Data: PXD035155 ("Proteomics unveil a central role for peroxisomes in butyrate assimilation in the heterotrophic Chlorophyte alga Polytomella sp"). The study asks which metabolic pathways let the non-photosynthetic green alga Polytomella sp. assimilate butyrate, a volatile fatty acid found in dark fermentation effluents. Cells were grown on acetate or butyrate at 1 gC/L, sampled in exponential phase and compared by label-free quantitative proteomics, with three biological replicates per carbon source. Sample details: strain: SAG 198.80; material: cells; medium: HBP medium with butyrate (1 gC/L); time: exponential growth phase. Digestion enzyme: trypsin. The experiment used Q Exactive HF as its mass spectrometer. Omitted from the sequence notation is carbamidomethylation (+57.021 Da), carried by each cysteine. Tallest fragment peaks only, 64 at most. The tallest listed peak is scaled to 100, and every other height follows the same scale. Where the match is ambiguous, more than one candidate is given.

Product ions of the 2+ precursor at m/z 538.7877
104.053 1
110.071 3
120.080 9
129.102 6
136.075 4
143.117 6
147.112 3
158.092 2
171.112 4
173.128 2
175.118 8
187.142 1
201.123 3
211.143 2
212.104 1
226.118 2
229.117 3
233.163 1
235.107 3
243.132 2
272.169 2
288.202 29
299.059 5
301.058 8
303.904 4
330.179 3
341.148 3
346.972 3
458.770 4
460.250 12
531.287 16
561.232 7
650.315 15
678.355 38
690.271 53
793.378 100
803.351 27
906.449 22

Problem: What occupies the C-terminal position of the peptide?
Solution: Arginine, R.

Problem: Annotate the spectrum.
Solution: 120.080 is imm F; 143.117 is a2; 158.092 is y1-NH3; 171.112 is b2; 175.118 is y1; 201.123 is int. ID-CO; 229.117 is int. ID; 288.202 is y2; 460.250 is y4; 531.287 is y5; 678.355 is y6; 793.378 is y7

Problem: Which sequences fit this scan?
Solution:
1. GLIDFAGDLR [firm, 99%]

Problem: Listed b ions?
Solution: b2.